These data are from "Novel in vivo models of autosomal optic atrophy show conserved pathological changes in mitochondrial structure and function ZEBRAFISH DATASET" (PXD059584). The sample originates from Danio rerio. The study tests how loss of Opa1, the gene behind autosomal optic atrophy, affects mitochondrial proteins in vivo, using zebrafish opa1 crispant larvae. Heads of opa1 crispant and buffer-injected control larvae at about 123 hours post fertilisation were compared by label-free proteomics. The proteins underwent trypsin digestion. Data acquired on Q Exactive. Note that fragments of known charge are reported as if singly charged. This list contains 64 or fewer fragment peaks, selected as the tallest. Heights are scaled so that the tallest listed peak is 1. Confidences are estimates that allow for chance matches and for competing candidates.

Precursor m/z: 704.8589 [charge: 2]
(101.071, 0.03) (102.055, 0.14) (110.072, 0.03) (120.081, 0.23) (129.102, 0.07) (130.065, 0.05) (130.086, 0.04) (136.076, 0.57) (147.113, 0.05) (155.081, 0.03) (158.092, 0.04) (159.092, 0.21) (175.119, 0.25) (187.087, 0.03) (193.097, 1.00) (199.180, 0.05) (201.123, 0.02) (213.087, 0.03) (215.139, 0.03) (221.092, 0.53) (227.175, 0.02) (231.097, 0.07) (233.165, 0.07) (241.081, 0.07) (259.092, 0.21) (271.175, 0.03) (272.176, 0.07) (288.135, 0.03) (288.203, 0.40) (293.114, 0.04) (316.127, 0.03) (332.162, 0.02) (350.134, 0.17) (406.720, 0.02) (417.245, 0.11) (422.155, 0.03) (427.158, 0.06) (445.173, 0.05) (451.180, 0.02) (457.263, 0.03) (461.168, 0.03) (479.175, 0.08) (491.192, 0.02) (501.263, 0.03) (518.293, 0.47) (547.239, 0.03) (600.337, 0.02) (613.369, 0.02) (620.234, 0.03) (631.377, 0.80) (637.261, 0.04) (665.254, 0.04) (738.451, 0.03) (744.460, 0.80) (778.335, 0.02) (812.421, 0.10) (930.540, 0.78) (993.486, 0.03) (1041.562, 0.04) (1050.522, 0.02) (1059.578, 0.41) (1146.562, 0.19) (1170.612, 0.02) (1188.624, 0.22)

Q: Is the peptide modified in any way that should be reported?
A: No, nothing to report.

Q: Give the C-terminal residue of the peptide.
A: R (arginine).

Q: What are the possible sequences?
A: GYEEWLLTEIR
Assignment confidence: confident
Competing matches: none

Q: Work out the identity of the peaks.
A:
m/z 102.055: immonium E
m/z 136.076: immonium Y
m/z 158.092: y1-NH3
m/z 159.092: immonium W
m/z 175.119: y1
m/z 193.097: a2
m/z 199.180: internal LL-CO
m/z 213.087: internal TE-H2O
m/z 215.139: internal LT
m/z 221.092: b2
m/z 227.175: internal LL
m/z 231.097: internal TE
m/z 241.081: internal EE-H2O
m/z 259.092: internal EE
m/z 271.175: y2-NH3
m/z 288.135: internal EW-CO
m/z 288.203: y2
m/z 293.114: internal YE
m/z 316.127: internal EW
m/z 350.134: b3
m/z 417.245: y3
m/z 422.155: internal YEE
m/z 427.158: internal EEW-H2O
m/z 445.173: internal EEW
m/z 451.180: a4
m/z 457.263: y7-NH3++
m/z 461.168: b4-H2O
m/z 479.175: b4
m/z 501.263: y4-NH3
m/z 518.293: y4
m/z 613.369: y5-H2O
m/z 631.377: y5
m/z 637.261: a5
m/z 665.254: b5
m/z 744.460: y6
m/z 778.335: b6
m/z 930.540: y7
m/z 1041.562: y8-H2O
m/z 1059.578: y8
m/z 1170.612: y9-H2O
m/z 1188.624: y9

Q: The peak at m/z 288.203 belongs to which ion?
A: The ion y2 accounts for m/z 288.203: the last 2 residues (IR), charge 1+.

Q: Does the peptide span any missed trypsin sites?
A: No site was missed.